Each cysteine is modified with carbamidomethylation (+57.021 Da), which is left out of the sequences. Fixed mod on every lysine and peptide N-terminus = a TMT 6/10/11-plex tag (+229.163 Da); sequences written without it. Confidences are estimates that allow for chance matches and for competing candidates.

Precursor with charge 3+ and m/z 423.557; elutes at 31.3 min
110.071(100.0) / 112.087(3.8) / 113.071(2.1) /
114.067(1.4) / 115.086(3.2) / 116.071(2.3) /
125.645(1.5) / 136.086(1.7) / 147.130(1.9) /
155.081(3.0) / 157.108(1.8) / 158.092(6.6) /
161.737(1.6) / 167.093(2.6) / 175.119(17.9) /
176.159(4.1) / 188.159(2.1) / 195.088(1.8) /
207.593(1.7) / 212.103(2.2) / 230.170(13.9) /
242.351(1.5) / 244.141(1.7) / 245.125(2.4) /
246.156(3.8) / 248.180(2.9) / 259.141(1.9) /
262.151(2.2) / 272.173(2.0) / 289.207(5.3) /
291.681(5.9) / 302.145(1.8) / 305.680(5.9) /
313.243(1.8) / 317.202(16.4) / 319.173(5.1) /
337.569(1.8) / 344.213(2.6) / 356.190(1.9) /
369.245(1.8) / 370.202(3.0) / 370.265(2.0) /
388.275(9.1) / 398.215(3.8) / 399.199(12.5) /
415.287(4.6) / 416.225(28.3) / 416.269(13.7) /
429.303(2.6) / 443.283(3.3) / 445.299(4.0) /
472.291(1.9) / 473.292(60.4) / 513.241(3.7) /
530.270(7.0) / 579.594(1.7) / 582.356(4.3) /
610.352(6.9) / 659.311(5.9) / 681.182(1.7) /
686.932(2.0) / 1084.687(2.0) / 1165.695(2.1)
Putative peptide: SVGHENPGSR, 0.99
Chemical formula: C49[13C]4H86N17[15N]O18
Theoretical neutral mass: 1267.6472 Da
Intensity explained: 83%
Cleavages seen: 9 of 9
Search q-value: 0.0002
Source protein: Myeloid leukemia factor 1 (MLF1, P58340)
Location: 220-229
Protein's organism: Homo sapiens
Observed mass: 1267.649 Da
Fragment assignments:
- 110.071: imm H
- 112.087: imm R-NH3
- 155.081: internal-PG
- 157.108: y(1)-H2O
- 158.092: y(1)-NH3
- 167.093: internal-GH-CO
- 175.119: y(1)
- 195.088: internal-GH
- 212.103: internal-NP
- 230.170: whole tag
- 244.141: y(2)-H2O
- 245.125: y(2)-NH3
- 262.151: y(2)
- 289.207: a(1)
- 302.145: y(3)-NH3
- 305.680: b(4)++
- 317.202: b(1)
- 319.173: y(3)
- 370.202: b(5)++
- 388.275: a(2)
- 398.215: y(4)-H2O
- 399.199: y(4)-NH3
- 416.225: y(4)
- 416.269: b(2)
- 445.299: a(3)
- 473.292: b(3)
- 513.241: y(5)-NH3
- 530.270: y(5)
- 582.356: a(4)
- 610.352: b(4)
- 659.311: y(6)

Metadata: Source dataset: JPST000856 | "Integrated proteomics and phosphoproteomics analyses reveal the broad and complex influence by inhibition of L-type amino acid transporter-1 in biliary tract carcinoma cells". The origin of the sample is Homo sapiens. Experimental condition: strain: KKU-213; material: biliary tract cancer cells; extract: whole proteome. The sample was digested using trypsin. The instrument used was Q Exactive.